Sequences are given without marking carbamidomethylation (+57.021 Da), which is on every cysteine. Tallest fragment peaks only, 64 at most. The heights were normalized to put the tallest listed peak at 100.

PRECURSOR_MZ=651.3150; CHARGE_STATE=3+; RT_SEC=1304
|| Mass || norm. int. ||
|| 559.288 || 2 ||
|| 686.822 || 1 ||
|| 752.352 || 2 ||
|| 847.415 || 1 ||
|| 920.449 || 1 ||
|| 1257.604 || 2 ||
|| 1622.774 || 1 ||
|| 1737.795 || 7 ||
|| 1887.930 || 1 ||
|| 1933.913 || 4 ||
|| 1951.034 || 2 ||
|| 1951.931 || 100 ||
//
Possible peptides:
1. TLDHLDGPAGQCKPWEK (confidence 90%)
Theoretical neutral mass: 1950.9258 Da
Error: -1.3 ppm
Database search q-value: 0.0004
Observed mass: 1950.923 Da
Order taken from the database: T1-L2, H4-L5, P8-A9, G10-Q11, C12-K13, P14-K17
Identified fragments: 559.288 -> y4 | 847.415 -> y6 | 1257.604 -> y11 | 686.822 -> y12^2 | 1622.774 -> y14 | 1737.795 -> y15 | 752.352 -> b7 | 920.449 -> b9 | 1951.931 -> parent

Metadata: Recorded for this sample: organism: Oncorhynchus mykiss. Protease: trypsin. Spectrometer: timsTOF Pro.